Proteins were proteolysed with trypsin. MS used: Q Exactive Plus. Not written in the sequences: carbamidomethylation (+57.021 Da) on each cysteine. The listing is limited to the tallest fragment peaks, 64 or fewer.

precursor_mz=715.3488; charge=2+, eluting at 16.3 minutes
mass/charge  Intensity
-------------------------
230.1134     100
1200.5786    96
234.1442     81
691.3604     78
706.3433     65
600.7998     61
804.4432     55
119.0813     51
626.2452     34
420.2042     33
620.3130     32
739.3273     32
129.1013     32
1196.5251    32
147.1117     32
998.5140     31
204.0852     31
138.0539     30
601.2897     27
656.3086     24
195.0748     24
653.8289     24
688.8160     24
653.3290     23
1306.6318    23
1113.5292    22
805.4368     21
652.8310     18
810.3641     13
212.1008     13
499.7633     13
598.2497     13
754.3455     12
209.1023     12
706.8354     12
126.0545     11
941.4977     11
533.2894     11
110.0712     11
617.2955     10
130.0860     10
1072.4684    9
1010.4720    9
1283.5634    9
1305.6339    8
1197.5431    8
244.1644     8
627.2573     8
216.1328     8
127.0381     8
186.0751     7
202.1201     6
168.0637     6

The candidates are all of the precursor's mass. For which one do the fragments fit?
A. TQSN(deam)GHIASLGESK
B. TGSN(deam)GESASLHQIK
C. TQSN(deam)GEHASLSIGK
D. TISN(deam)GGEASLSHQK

Answer: A
Ion types: b and y; matched: 18 for A, 2 for B, 8 for C and 2 for D.

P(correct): 99%
What each peak is: y1 = 147.1117, y2 = 234.1442, y4 = 420.2042, y5 = 533.2894, y6 = 620.3130, y7 = 691.3604, y8 = 804.4432, y9 = 941.4977, y10 = 998.5140, y10^2 = 499.7633, y11 = 1113.5292, y12 = 1200.5786, y12^2 = 600.7998, b2 = 230.1134, b6 = 626.2452, b7 = 739.3273, b8 = 810.3641, b10 = 1010.4720, b12 = 1196.5251, b13 = 1283.5634, y1-H2O = 129.1013, y1-NH3 = 130.0860, y2-H2O = 216.1328, y13-NH3^2 = 656.3086, b2-H2O = 212.1008, a2 = 202.1201, a6 = 598.2497, precursor-H2O^2 = 706.3433, precursor-NH3^2 = 706.8354, imm H = 110.0712